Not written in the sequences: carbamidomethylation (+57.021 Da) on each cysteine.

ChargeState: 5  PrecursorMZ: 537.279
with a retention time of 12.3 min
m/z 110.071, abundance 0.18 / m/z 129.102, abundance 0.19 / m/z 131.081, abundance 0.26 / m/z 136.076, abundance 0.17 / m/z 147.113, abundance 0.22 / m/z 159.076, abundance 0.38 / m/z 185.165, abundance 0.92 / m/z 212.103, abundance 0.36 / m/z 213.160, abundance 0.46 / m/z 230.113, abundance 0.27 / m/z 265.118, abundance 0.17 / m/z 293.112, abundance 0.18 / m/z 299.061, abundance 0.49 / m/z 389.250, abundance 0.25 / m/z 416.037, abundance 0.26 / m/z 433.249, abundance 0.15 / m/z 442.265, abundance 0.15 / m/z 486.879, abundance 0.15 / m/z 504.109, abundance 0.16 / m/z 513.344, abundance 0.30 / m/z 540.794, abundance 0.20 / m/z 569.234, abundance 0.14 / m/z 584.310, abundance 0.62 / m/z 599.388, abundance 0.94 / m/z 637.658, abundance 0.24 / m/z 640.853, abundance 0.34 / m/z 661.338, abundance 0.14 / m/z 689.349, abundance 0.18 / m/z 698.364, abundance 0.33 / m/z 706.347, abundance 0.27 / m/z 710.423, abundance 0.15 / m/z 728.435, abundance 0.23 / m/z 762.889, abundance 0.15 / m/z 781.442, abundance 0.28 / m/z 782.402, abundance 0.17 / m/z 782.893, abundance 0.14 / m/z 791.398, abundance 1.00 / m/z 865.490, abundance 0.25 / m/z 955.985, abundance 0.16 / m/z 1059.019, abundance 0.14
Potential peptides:
* VLASAASTASK[GG]GEDLSSQHEPLK[GG]K [very likely]
PTMs: a diglycine remnant of ubiquitin on K11 and a diglycine remnant of ubiquitin on K23; Bonds covered: 15 of 23; Source protein: Solute carrier organic anion transporter family member 2B1 (Slco2b1, Q8BXB6); Location: 306-329; Species: Mus musculus; Order not fixed by the main ion series: V1-L2, A3-A5, A6-T8, S10-K11, S17-Q18, P21-L22
Peaks accounted for:
110.071	immonium H
129.102	y1-H2O
131.081	AS-CO internal
147.113	y1
159.076	AS internal
185.165	a2
212.103	ASA-H2O internal
213.160	b2
230.113	ASA internal
389.250	y2
433.249	y6^2
442.265	b5
540.794	y8^2
584.310	y9^2
599.388	y4
637.658	y15^3
640.853	y10^2
661.338	y16^3
698.364	y11^2
710.423	y5-H2O
728.435	y5
762.889	y12^2
782.402	y13-H2O^2
782.893	y13-NH3^2
791.398	y13^2
865.490	y6
955.985	y15^2

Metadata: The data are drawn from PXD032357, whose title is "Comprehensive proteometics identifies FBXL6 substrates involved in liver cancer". Biological source: Mus musculus. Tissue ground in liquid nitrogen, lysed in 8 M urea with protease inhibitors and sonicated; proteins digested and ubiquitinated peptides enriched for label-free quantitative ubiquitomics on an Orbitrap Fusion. The sample: material: liver tissue; health: tumour-adjacent tissue. The proteins were cleaved with trypsin. Instrument: Orbitrap Fusion (fragmentation by HCD).